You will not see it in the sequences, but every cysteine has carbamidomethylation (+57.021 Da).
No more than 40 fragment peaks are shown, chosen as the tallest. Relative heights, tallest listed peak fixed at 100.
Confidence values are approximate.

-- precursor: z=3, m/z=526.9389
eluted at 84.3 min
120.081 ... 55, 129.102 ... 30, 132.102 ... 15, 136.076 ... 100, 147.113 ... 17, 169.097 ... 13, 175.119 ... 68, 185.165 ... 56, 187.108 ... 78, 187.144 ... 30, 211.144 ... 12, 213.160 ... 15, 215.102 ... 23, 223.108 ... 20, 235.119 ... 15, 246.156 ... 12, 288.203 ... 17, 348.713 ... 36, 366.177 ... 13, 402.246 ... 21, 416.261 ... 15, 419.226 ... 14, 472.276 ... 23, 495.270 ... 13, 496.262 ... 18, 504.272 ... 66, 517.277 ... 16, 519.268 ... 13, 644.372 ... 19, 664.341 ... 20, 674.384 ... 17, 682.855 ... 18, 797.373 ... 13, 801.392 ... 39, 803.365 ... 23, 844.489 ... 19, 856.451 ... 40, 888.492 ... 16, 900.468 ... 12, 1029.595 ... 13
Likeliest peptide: DVVVQ[Deamidated]HVHFDGLGR
How sure: highly likely
Molecular formula: C70H107N21O21; Monoisotopic mass: 1577.7950 Da; Precursor mass error: -0.1 ppm; Backbone bonds with an ion: 8 of 13; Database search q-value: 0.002; Source protein: Sorting and assembly machinery component 50 homolog (SAMM50, Q9Y512); Protein positions: 44-57; Organism: Homo sapiens; Neutral mass: 1577.795 Da; Order not shown by the fragments: D1-V2, V3-Q5, G11-G13
Peaks accounted for:
120.081: imm. F
175.119: y1
187.108: a2
215.102: b2
366.177: VQ[Deamidated]H internal
402.246: y4
517.277: y5
519.268: y9(2+)
664.341: y6
682.855: y12(2+)
801.392: y7
900.468: y8

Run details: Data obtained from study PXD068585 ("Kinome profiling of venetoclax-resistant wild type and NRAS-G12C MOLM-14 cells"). The sample was obtained from Homo sapiens. Conditions of this sample: strain: MOLM-14; material: cells; genotype: NRAS G12C; extract: multiplexed kinase inhibitor bead enrichment. The digestion used trypsin. Mass spectrometer Q Exactive HF, fragmentation HCD.